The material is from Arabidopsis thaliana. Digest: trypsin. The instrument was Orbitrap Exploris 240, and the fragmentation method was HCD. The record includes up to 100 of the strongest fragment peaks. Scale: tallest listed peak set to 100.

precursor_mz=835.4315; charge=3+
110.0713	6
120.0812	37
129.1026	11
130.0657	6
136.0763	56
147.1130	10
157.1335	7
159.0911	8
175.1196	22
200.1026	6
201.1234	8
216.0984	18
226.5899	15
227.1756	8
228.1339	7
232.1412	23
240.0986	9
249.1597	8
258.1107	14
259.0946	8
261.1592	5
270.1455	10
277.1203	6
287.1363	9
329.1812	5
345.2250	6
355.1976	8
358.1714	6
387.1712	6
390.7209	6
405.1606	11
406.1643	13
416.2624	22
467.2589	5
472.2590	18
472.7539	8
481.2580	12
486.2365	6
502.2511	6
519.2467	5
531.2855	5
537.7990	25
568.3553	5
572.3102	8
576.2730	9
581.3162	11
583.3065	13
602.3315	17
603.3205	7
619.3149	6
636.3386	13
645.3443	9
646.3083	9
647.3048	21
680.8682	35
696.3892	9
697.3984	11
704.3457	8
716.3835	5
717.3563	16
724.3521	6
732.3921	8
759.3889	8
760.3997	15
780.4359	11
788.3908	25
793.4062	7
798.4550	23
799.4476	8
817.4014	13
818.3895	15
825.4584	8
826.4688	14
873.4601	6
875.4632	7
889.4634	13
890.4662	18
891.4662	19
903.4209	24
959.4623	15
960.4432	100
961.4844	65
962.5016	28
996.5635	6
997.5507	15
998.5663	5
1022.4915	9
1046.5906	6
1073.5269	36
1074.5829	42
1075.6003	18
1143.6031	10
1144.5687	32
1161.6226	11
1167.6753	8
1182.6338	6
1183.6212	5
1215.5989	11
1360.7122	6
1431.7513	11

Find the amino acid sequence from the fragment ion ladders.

Precursor at m/z 835.4315 and 3+, hence neutral mass 2503.273 Da.

y series, C-terminal residue first, counted from water plus a proton (19.018):
y1 175.1196: +156.1018 = R
y2 232.1412: +57.0216 = G
y3 345.2250: +113.0838 = L/I
y4 416.2624: +71.0374 = A
y5 531.2855: +115.0231 = D
y6 602.3315: +71.0460 = A
y7 717.3563: +115.0248 = possibly D
y8 788.3908: +71.0345 = A
y9 903.4209: +115.0301 = D
y10 960.4432: +57.0223 = G
y11 1073.5269: +113.0837 = L/I
y12 1144.5687: +71.0418 = A
y13 1215.5989: +71.0302 = A
What is left from the last y ion to MH+: 1288.68 = a gap that this step does not resolve

b series, read from the N-terminus, starting from a proton (1.007):
b? 568.3553: +567.3480 = a gap that this step does not resolve
b? 697.3984: +129.0431 = E
b? 798.4550: +101.0566 = T
b? 1074.5829: +276.1279 = a gap, perhaps E + F, or L/I + Y
b? 1161.6226: +87.0397 = S
b? 1360.7122: +199.0896 = a gap, perhaps A + Q
b? 1431.7513: +71.0391 = A

Between the cleavages of b 1161.6226 and y 1215.5989, by the precursor mass: 128.07 = Q

Sequence with mass gaps: (567.3480 Da)ET(276.1279 Da)SQAALGDA(115.0248 Da)ADALGR. Leu and Ile weigh the same, so both are written L.

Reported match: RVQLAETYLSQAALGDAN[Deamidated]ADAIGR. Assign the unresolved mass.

567.3480: RVQLA, 567.349 by calculation
276.1279: YL, 276.147 by calculation
115.0248: N[Deamidated], 115.027 by calculation
Calculated mass 2503.267 Da; observed 2503.273 Da.

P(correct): 98%
What each peak is: 136.0763 = immonium Y; 175.1196 = y1; 200.1026 = int QA; 201.1234 = int LS; 216.0984 = int SQ; 228.1339 = int VQ; 232.1412 = y2; 249.1597 = b4++; 258.1107 = int AN[Deamidated]A; 287.1363 = int SQA; 329.1812 = int LSQ; 345.2250 = y3; 358.1714 = int SQAA; 390.7209 = b7-H2O++; 416.2624 = y4; 472.2590 = b8-H2O++; 472.7539 = b8-NH3++; 481.2580 = b8++; 531.2855 = y5; 537.7990 = b9++; 568.3553 = b5; 572.3102 = b10-H2O++; 581.3162 = b10++; 602.3315 = y6; 636.3386 = b11-H2O++; 645.3443 = b11++; 680.8682 = b12++; 697.3984 = b6; 716.3835 = b13++; 717.3563 = y7; 780.4359 = b7-H2O; 788.3908 = y8; 798.4550 = b7; 903.4209 = y9; 960.4432 = y10; 1073.5269 = y11; 1074.5829 = b9; 1143.6031 = b10-H2O; 1144.5687 = y12; 1161.6226 = b10; 1215.5989 = y13; 1360.7122 = b12; 1431.7513 = b13